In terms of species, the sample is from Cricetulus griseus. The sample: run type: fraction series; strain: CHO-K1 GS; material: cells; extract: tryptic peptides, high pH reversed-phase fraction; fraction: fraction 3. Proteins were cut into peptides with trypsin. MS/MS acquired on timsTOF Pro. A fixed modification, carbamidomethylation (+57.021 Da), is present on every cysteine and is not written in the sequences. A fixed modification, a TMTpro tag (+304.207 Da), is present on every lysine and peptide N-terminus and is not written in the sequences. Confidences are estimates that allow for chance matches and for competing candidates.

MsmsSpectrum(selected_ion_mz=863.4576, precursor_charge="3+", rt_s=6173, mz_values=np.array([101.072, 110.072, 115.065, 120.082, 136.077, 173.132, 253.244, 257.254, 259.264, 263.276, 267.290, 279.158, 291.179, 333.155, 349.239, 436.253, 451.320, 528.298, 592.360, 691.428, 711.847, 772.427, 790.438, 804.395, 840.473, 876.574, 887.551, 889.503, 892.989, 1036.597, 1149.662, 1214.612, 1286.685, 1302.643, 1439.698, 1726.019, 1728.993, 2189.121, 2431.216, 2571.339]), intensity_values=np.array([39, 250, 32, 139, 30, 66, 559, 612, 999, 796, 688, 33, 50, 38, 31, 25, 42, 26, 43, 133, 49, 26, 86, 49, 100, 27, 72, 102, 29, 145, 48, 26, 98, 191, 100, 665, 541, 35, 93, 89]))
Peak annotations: y4 at 528.298, y6 at 804.395, y11 at 1302.643, y12 at 1439.698, b4 at 790.438, b5 at 889.503, b7 at 1149.662, b13(2+) at 892.989, b16 at 2189.121, y12-17(2+) at 711.847, b4-18 at 772.427, Q immonium at 101.072, H immonium at 110.072, F immonium at 120.082
Call: QQQTVFIHPNSSLFEQQPR (90%)
Modifications: only the fixed ones
Elemental formula: C109[13C]7H179N31[15N]2O34
Precursor error: +1.6 ppm
Share of listed intensity explained: 16%
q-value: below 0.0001
Residues the ladder does not order: Q1-T4, F6-I7, P9-L13, F14-E15, Q17-R19
Looks chimeric with: STVVPVPYEK/2 at m/z 864.01, with y1 at 451.320, b3 at 592.360, b4 at 691.428, y4 at 840.473, b6 at 887.551, y6 at 1036.597